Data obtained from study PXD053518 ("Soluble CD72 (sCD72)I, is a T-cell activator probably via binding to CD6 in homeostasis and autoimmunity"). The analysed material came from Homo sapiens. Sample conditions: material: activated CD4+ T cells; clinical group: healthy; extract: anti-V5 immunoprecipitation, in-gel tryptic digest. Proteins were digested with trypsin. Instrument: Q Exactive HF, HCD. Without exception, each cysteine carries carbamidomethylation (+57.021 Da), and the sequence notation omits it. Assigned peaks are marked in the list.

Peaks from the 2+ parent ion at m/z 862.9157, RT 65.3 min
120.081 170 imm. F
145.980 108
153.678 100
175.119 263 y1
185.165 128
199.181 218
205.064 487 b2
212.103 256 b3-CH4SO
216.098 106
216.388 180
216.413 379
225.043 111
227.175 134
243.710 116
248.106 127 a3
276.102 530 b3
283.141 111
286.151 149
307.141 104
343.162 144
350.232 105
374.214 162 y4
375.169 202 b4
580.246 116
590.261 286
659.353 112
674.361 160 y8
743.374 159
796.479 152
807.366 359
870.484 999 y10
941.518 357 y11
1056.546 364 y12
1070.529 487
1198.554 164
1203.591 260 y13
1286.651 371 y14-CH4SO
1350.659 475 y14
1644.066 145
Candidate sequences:
  M[+15.9949]GAVFM[+15.9949]DAPVSGGVGAAR (confidence 90%)
Precursor error: +8.5 ppm | Intensity explained: 55% | Species: Homo sapiens | Order not fixed by the main ion series: M1-G2, P9-V10, S11-V14, G15-A17